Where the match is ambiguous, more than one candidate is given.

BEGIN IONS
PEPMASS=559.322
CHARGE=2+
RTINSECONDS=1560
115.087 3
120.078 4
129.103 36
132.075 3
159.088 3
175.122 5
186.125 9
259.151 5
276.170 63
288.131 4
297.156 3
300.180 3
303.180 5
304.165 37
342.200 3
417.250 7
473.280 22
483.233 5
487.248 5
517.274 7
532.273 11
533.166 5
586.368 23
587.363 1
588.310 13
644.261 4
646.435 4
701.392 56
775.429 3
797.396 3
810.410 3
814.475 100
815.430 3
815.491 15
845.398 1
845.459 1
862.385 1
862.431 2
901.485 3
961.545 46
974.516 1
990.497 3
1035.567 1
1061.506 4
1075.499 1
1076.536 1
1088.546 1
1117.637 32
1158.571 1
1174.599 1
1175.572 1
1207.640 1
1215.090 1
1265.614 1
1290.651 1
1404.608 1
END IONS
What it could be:
1) KFPQSLIER (likely)
Measured neutral mass: 1116.629 Da
Fragment assignments:
imm F 120.078
y1 175.122
b2 276.170
y5-H2O 2+ 300.180
y2 304.165
b6-H2O 2+ 342.200
y3 417.250
b5 588.310
b6 701.392
b7 814.475
p 1117.637

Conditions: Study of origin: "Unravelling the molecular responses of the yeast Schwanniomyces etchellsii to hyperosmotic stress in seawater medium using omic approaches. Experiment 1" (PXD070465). Recorded for this sample: organism: Schwanniomyces etchellsii; strain: CECT 11406; material: yeast cells. Enzyme used for proteolysis: trypsin. Source instrument: TripleTOF 6600+.